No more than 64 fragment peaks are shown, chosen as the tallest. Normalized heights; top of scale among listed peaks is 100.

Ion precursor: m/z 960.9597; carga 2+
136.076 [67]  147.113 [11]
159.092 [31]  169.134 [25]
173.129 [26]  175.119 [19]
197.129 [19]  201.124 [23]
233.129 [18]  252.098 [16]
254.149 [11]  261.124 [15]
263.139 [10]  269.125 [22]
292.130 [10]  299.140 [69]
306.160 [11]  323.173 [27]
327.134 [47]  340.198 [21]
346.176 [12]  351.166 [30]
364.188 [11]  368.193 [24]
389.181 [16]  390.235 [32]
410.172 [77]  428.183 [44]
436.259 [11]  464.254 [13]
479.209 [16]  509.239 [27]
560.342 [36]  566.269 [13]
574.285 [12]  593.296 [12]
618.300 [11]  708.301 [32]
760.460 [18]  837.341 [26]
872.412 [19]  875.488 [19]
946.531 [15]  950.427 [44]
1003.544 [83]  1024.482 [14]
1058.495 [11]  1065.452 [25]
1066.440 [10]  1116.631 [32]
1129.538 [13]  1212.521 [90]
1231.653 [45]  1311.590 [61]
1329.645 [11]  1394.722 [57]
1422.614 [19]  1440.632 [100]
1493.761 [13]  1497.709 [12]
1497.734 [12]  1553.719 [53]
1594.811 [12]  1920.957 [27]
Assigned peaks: 175.119 -> y1 +R | 306.160 -> y2 +M | 708.301 -> y6 | 837.341 -> y7 +E | 950.427 -> y8 +I | 1065.452 -> y9 +D | 1212.521 -> y10 +F | 1311.590 -> y11 +V | 1440.632 -> y12 +E | 1553.719 -> y13 +I | 269.125 -> b3 +NGP | 368.193 -> b4 +V | 1422.614 -> y12-H2O | 252.098 -> b3-NH3 | 351.166 -> b4-NH3 | 464.254 -> b5-NH3 | 593.296 -> b6-NH3 | 340.198 -> a4 | 254.149 -> int GPV
Leading candidate: NGPVIEVFDIEGSEEMR, confident
PTMs: none; Calculated monoisotopic mass: 1919.8935 Da; Share of listed intensity explained: 36%; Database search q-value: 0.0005; Organism: Sordaria macrospora; Residues the ladder does not order: N1-P3, G12-E15

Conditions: Sampled organism(s): Sordaria macrospora. The sample: material: mycelium; medium: Sordaria Westergaard's medium with 50 nM biotin and 40 mg/L arginine; time: 4 days growth; treatment: biotin boost 10 µM, 30 min; extract: biotin affinity purification (Strep-Tactin). Digested with trypsin. Data acquired on Q Exactive HF. The software merged each recognised isotope cluster into one peak at charge 1.